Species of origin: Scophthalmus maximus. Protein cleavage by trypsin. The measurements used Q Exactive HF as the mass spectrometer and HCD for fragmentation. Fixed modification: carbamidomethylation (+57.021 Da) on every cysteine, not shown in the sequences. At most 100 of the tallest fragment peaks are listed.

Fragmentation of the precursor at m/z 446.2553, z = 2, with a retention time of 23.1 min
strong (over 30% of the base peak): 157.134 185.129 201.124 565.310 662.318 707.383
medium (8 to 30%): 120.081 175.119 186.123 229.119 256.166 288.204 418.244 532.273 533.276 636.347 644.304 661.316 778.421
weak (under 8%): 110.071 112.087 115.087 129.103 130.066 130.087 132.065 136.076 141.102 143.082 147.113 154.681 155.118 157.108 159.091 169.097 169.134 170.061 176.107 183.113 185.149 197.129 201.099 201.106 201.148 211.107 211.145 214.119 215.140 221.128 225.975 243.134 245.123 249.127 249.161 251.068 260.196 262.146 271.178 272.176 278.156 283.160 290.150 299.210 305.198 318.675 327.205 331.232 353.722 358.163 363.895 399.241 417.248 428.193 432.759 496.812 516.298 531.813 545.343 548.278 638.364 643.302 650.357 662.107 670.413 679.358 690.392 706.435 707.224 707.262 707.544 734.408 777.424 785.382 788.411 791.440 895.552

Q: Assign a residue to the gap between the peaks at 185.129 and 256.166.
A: The match is alanine (A): gap 71.037, residue mass 71.037.

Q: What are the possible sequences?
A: LAAAFGVSR, 0.99

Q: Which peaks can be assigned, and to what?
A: immonium R-NH3 112.087, immonium F 120.081, y1-H2O 157.108, a2 157.134, y1 175.119, b2 185.129, internal AAA 214.119, y2-NH3 245.123, b3 256.166, y5²⁺ 283.160, internal AAF 290.150, a4 299.210, y6²⁺ 318.675, b4 327.205, y4 418.244, y5-NH3 548.278, y5 565.310, y6 636.347, y7 707.383, y8 778.421

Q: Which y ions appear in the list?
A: y1, y4, y5, y6, y7 and y8.